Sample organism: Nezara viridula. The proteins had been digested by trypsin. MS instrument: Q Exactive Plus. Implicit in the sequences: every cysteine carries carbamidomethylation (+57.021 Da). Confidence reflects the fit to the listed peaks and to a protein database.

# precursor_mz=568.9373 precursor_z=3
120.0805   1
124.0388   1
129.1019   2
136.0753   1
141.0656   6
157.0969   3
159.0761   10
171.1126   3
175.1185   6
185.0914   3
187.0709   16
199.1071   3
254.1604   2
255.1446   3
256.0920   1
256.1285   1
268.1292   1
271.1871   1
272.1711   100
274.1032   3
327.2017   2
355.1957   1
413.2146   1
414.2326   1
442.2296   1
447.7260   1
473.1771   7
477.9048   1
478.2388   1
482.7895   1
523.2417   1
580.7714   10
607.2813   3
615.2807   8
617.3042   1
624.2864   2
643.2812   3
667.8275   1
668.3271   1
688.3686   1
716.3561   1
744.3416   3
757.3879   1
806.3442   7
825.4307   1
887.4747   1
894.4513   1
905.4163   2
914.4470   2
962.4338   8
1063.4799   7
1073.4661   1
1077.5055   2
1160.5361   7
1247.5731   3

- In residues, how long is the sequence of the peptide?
  Number of residues: 16.

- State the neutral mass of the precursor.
  Computed: 1703.790 Da. Method: (m/z − 1.00728) × 3.

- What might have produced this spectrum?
    GESPTGVYGIHGYDPR, secure

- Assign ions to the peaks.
  GV-CO internal 129.1019; immonium Y 136.0753; GV internal 157.0969; a2 159.0761; GI internal 171.1126; y1 175.1185; SP internal 185.0914; b2 187.0709; PT internal 199.1071; y2-H2O 254.1604; y2-NH3 255.1446; b3-H2O 256.0920; PTG internal 256.1285; y2 272.1711; b3 274.1032; PTGV internal 355.1957; HGYD internal 473.1771; y13^3 477.9048; y13^3 iso1 478.2388; y5 607.2813; y11^2 617.3042; y12^2 667.8275; y12^2 iso1 668.3271; y13^2 716.3561; y6 744.3416; y8 914.4470; y9 1077.5055